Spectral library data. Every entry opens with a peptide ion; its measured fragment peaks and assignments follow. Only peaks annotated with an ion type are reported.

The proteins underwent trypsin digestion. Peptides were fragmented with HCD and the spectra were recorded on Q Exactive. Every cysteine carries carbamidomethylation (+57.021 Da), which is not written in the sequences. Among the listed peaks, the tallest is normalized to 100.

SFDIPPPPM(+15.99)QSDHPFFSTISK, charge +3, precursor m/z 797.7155
129.103	3	y1-H2O
167.118	4	int. PP-CO
195.113	7	int. PP
201.123	14	int. IS
207.113	27	a2
234.145	6	y2
235.108	25	b2
263.102	5	int. FD
350.135	100	b3
435.225	11	a4
463.219	3	b4
463.754	5	y8++
535.306	4	y5
682.377	4	y6
819.385	6	y14++
835.913	16	y15-CH4SO++
867.912	29	y15++
884.438	10	y16-CH4SO++
916.439	21	y16++
926.499	10	y8
932.967	22	y17-CH4SO++
955.958	3	y17-H2O++
956.461	4	y17-H2O++ isotope
964.967	52	y17++
1063.556	5	y9
1734.821	3	y15
1735.811	4	y15 isotope
Certainty: confident

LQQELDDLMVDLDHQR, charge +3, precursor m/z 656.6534
104.053	100	Imm-M
175.120	23	y1
225.123	16	b2-NH3
242.150	36	b2
344.144	15	int. LDD
440.238	28	y3
555.263	19	y4
668.348	28	y5
783.375	54	y6
854.901	14	y14-H2O++
855.402	23	y14-NH3++
882.443	45	y7
1013.484	35	y8
Certainty: confident

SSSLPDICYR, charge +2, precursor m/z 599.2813
136.076	7	Imm-Y
147.077	6	a2
157.061	5	b2-H2O
173.129	7	int. SL-CO
175.072	6	b2
175.119	6	y1
201.123	3	int. SL
213.087	4	int. PD
244.094	37	b3-H2O
262.105	11	b3
357.178	7	b4-H2O
412.192	21	y6++
498.213	5	y3
611.296	21	y4
726.324	8	y5
823.378	100	y6
936.458	4	y7
1023.494	6	y8
Certainty: confident